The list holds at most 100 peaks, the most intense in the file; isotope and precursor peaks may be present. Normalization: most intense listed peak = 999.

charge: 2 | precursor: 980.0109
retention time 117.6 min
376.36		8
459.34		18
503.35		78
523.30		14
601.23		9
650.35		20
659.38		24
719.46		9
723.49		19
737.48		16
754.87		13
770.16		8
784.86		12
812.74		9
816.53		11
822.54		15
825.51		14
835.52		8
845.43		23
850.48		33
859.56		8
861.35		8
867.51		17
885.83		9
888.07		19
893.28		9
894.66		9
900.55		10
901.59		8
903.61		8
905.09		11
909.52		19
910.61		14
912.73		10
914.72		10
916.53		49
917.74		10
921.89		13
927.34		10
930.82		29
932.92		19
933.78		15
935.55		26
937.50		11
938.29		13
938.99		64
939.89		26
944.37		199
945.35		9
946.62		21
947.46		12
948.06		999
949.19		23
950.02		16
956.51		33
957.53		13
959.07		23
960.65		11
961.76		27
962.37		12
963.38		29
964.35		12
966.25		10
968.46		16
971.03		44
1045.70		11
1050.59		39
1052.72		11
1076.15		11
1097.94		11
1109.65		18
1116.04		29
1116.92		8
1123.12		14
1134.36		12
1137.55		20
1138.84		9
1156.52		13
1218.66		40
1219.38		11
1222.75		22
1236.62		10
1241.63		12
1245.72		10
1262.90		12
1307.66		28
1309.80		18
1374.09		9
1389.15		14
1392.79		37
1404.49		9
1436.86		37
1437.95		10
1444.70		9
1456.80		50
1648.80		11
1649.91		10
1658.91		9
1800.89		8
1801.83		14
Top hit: [TMT6plex]-ASDFSLEASVAEM[Oxidation]K[TMT6plex]
Confidence: secure, 99%
Modifications: a TMT 6/10/11-plex tag on the N-terminus, oxidation on M13 and a TMT 6/10/11-plex tag on K14; Formula: C79[13C]8H141N17[15N]2O29S; Share of listed intensity explained: 14%; Source protein: Kinetochore-associated protein DSN1 homolog (DSN1, Q9H410); Residues: 199-212; Protein's organism: Homo sapiens; Neutral mass: 1958.007 Da; Order taken from the database: A1-D3, E7-A8, V10-A11, M13-K14
Labelled peaks:
503.35,b3
1456.80,y11
971.03,precursor-H2O 2+
1218.66,b10-H2O
1050.59,b8
1436.86,b12
850.48,b6
1307.66,b11
1222.75,y9
1137.55,b9
650.35,b4
1437.95,b12 13C

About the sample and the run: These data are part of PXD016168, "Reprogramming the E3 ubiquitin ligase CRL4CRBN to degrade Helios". This sample is of Homo sapiens origin. Experimental condition: run type: fraction series; strain: Jurkat; material: cells; health: T-cell acute lymphoblastic leukemia cell line; time: 4 hours; tmt channels: vehicle (DMSO) x3, ALV1 1 µM, ALV2 1 µM; fraction: 14. Digestion: trypsin. Fragmentation by CID; spectra measured on Orbitrap Fusion Lumos. Expect fragment mass errors of up to 0.5 m/z.